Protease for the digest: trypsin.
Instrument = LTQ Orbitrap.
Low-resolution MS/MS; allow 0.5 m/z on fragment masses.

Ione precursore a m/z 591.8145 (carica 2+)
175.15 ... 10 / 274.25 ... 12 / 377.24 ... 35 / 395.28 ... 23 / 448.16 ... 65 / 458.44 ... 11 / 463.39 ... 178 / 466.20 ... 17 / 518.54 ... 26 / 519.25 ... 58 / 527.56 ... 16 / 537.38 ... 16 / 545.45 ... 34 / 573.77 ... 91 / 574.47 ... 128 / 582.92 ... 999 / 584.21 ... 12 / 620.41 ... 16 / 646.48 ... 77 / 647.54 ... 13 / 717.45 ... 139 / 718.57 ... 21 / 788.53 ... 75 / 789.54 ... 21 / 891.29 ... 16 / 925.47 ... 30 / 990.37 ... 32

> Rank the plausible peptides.
EQHAATSALVR
Reliability: very high, 99%

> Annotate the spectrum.
y1+ 175.15 | y2+ 274.25 | b3-H2O+ 377.24 | b3+ 395.28 | b4-H2O+ 448.16 | y4+ 458.44 | y9++ 463.39 | y10-H2O++ 518.54 | b5-H2O+ 519.25 | b5+ 537.38 | y5+ 545.45 | precursor-H2O++ 582.92 | b6-H2O+ 620.41 | y6+ 646.48 | y6+ isotope 647.54 | y7+ 717.45 | y7+ isotope 718.57 | y8+ 788.53 | y8+ isotope 789.54 | y9+ 925.47 | b10-H2O+ 990.37

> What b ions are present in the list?
b3 and b5.

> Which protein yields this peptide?
C2 domain-containing protein (OsJ_20645, B9FS99), residues 1325 to 1335 (other genes whose proteins hold it: 1).